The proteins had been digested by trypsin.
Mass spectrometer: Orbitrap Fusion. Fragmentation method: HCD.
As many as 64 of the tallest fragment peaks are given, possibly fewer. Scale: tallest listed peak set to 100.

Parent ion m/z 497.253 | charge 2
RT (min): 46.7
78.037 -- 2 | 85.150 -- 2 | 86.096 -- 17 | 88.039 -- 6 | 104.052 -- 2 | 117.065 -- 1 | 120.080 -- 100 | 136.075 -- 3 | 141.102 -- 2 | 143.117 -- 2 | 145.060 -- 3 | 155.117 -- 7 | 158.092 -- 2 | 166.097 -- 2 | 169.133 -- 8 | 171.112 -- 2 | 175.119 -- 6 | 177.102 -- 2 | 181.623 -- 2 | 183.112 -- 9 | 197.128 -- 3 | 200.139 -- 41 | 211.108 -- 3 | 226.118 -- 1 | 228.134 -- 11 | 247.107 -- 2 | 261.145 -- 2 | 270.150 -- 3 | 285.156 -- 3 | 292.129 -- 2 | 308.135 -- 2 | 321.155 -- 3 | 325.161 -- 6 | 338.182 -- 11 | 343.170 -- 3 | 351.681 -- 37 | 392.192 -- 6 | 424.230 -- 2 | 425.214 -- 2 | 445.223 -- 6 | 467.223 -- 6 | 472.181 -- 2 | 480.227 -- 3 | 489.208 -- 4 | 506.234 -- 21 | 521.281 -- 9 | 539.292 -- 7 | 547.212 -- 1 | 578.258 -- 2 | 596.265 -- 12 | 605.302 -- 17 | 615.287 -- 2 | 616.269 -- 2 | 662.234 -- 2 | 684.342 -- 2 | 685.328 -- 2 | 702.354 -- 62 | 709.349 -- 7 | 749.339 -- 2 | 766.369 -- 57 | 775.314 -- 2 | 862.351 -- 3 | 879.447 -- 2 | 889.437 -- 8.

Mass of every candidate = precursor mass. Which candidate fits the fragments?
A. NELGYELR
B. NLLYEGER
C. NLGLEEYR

Option C: NLGLEEYR.

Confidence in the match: almost certain, 99%
What each peak is: 175.119 is y1 | 338.182 is y2 | 467.223 is y3 | 596.265 is y4 | 709.349 is y5 | 766.369 is y6 | 879.447 is y7 | 228.134 is b2 | 285.156 is b3 | 158.092 is y1-NH3 | 321.155 is y2-NH3 | 578.258 is y4-H2O | 749.339 is y6-NH3 | 211.108 is b2-NH3 | 200.139 is a2 | 86.096 is imm(L/I) | 136.075 is imm(Y)